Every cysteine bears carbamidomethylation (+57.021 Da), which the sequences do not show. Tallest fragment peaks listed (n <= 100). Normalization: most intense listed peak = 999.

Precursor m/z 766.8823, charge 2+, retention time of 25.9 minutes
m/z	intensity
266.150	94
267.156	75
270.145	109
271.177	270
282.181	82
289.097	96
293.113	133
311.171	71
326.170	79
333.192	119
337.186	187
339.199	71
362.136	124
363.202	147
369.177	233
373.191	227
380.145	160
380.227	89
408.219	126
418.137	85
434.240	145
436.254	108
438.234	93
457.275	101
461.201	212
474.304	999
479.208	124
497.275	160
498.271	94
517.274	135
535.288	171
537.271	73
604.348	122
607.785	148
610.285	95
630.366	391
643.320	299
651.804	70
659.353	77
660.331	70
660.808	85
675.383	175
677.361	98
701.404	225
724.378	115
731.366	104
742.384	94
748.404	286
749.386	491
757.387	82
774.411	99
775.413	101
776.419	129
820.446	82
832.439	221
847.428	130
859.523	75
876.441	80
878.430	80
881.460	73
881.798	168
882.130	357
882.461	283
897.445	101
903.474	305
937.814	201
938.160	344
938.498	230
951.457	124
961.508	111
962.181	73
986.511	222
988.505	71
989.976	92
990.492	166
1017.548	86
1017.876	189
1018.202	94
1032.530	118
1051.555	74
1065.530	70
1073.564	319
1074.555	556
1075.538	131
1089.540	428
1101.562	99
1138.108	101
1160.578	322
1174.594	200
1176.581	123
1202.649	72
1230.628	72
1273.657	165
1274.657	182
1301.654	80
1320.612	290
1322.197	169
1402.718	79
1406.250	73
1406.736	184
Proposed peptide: IVCAGEAMAPSLWK
Assignment confidence: 0.99
Modifications: only the fixed ones | Molecular formula: C68H109N17O19S2 | Calculated monoisotopic mass: 1531.7527 Da | Precursor error: -1.7 ppm | Share of listed intensity explained: 17% | Backbone bonds with an ion: 9 of 13 | Source protein: Non-ribosomal peptide synthase/polyketide synthase (HNV28_00820, A0A7Y4MPZ5) | Residues: 1088-1101 | Measured neutral mass: 1531.750 Da | Residues whose order the peaks leave open: I1-V2, P10-L12, W13-K14
Peaks accounted for:
y2: 333.192
b3: 373.191
y5: 630.366
y12-H2O(2+): 651.804
y12(2+): 660.808
y6: 701.404
y7: 832.439
y8: 903.474
y9: 1032.530
y10: 1089.540
y11: 1160.578
y12: 1320.612
Probably co-isolated: VAAPPPAATPAAPAPAAEKPVEKPGHQVTSPFVGTFYR, 5+, precursor 765.81. Ions: b5 436.254, b7 604.348, y5 643.320, b8 675.383, y6 742.384, y8 986.511, y10 1174.594, y11 1273.657

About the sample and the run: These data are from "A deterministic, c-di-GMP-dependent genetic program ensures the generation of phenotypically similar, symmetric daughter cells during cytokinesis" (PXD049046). The sample was prepared from Myxococcus xanthus. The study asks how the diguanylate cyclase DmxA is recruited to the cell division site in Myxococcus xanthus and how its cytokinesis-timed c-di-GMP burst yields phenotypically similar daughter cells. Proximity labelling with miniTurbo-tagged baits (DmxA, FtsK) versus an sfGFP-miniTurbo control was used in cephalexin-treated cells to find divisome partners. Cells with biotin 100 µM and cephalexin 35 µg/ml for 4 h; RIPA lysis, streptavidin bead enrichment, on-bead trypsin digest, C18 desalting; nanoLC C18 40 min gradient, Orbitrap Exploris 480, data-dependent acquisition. Digestion enzyme: trypsin. These are HCD spectra acquired on Orbitrap Exploris 480.